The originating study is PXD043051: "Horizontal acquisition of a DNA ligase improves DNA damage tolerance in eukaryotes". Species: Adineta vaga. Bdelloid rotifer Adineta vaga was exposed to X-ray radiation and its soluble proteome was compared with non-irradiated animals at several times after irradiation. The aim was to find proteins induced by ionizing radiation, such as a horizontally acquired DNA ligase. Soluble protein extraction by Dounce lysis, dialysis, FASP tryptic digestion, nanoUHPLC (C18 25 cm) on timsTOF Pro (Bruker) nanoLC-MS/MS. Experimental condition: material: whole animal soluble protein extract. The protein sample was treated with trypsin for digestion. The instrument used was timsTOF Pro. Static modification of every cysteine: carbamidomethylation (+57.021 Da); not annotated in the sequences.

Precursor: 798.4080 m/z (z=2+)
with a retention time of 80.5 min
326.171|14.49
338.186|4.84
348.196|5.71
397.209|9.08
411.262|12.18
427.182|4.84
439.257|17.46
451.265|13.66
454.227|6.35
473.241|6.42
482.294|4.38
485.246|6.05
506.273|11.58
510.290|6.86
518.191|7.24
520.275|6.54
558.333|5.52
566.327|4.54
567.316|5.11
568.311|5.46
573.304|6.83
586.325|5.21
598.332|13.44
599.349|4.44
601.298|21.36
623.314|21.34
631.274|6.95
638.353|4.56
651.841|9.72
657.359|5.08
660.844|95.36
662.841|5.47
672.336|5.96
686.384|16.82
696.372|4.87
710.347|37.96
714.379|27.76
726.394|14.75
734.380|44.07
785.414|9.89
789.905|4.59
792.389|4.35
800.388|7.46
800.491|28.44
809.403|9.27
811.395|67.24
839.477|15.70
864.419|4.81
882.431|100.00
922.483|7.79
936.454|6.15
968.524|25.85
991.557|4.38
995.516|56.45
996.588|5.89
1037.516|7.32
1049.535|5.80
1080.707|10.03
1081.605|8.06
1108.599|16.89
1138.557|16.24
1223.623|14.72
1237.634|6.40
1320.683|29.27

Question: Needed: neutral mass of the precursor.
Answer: Applying (m/z − 1.00728) × 2 yields 1594.801 Da.

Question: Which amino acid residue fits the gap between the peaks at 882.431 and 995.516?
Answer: The gap equals 113.085 and corresponds to leucine or isoleucine (L/I), which has a residue mass of 113.084.

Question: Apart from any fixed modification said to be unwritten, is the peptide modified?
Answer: No, none.

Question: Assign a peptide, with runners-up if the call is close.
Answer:
  GAFPDLLATSGDYLR (prob. 99%)

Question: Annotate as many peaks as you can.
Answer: 882.431 y(8), 660.844 y(12) 2+, 811.395 y(7), 995.516 y(9), 734.380 y(13) 2+, 710.347 y(6), 1320.683 y(12), 714.379 b(7), 601.298 b(6), 623.314 y(5), 439.257 internal-PDLL, 1108.599 y(10), 686.384 a(7), 1223.623 y(11), 326.171 internal-PDL, 451.265 y(3), 785.414 b(8), 651.841 y(12)-H2O 2+, 510.290 internal-PDLLA, 573.304 a(6), 473.241 internal-FPDL, 696.372 b(7)-H2O, 864.419 y(8)-H2O

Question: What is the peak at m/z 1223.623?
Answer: Ion y(11) is the peak at m/z 1223.623: the last 11 residues (DLLATSGDYLR), charge 1+.

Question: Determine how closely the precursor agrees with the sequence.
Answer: m/z (calc) = 798.4068; error = +1.5 ppm.

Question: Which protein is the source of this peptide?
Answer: DDB1- and CUL4-associated factor 7 (EDS130_LOCUS16886, A0A816G1M6, Adineta ricciae), residues 88 to 102; it is shared, with other genes numbering 1.

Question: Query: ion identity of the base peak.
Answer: m/z: 882.431 | Ion: y(8) | Description: the last 8 residues (ATSGDYLR), charge 1+